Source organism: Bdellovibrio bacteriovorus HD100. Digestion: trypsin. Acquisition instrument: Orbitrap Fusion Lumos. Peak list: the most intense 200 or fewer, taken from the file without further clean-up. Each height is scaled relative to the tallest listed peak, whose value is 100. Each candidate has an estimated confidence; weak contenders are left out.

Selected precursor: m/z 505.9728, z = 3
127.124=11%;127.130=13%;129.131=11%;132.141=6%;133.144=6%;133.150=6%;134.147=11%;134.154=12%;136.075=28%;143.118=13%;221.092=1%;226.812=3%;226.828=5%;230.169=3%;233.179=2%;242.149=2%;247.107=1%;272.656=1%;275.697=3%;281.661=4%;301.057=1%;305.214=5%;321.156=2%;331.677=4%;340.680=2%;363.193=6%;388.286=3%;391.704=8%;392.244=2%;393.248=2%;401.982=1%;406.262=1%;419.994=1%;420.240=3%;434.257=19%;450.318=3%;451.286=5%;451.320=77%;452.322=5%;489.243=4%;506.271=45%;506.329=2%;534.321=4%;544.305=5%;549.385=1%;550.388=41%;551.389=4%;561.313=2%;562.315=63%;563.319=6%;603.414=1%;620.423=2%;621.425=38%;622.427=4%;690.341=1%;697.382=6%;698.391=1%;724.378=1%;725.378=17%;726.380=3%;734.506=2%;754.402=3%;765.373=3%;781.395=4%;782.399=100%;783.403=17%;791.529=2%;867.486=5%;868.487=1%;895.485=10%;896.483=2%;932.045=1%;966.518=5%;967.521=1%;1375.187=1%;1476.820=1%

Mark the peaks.
tag reporter (127.124), tag reporter (127.130), tag reporter (129.131), tag reporter (132.141), tag reporter (133.144), tag reporter (133.150), tag reporter (134.147), tag reporter (134.154), imm. Y (136.075), internal YG (221.092), internal GIA (242.149), y2^2+ (275.697), tag ion (305.214), a1 (406.262), b1 (434.257), y1 (451.320), y1 M+1 (452.322), a2 (534.321), b2-H2O (544.305), y2 (550.388), y2 M+1 (551.389), b2 (562.315), b2 M+1 (563.319), y3-H2O (603.414), y3 (621.425), y3 M+1 (622.427), a3 (697.382), a3 M+1 (698.391), b3 (725.378), b3 M+1 (726.380), y4 (734.506), a4 (754.402), b4-NH3 (765.373), b4 (782.399), b4 M+1 (783.403), y5 (791.529), a5 (867.486), a5 M+1 (868.487), b5 (895.485), b5 M+1 (896.483), b6 (966.518), b6 M+1 (967.521)

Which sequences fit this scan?
1. (tmtpro)-EQYGIAVK(tmtpro) 0.99

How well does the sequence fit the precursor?
The mass error is +0.8 ppm, as the calculated m/z is 505.9724.

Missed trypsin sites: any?
Zero missed sites.